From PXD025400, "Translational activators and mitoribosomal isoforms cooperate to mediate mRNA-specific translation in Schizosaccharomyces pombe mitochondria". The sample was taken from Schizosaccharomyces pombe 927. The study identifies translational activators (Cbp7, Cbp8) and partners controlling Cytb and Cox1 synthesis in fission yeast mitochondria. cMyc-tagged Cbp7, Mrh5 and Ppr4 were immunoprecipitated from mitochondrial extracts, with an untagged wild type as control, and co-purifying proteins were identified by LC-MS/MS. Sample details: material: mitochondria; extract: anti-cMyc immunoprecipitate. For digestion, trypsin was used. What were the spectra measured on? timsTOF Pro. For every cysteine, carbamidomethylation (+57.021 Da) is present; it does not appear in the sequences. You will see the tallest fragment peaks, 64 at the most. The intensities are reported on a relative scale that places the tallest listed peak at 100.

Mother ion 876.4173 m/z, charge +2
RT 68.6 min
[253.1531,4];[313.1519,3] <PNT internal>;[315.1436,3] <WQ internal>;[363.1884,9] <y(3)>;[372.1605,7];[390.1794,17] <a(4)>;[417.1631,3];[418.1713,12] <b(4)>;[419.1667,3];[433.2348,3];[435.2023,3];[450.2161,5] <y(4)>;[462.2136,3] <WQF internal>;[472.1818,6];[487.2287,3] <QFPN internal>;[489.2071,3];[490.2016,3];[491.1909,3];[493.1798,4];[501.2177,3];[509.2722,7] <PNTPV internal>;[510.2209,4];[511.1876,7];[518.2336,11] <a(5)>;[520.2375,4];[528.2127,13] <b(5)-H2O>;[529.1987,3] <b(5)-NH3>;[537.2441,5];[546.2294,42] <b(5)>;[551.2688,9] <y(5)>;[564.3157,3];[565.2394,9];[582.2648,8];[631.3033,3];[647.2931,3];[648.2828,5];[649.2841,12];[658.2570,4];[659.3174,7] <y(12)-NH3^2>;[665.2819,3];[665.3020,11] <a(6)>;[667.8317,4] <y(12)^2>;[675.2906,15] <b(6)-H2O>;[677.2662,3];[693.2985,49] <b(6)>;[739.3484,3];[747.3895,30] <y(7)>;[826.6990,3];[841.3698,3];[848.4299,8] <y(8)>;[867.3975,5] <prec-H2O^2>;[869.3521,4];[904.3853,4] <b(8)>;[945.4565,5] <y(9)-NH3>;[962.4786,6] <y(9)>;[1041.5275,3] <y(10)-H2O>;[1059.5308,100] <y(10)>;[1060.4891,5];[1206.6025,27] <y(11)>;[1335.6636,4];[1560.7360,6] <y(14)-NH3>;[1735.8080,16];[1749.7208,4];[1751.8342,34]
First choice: SSGWQFPNTPVTSSEK (confidence 99%)
Chemical formula: C77H114N20O27 | Calculated mass: 1750.8162 Da | Explained intensity: 69% | Bond coverage: 9 of 15 | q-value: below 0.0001 | Taxon: Schizosaccharomyces pombe | Precursor neutral mass: 1750.820 Da | Order not fixed by the main ion series: S1-W4, P10-V11, S14-K16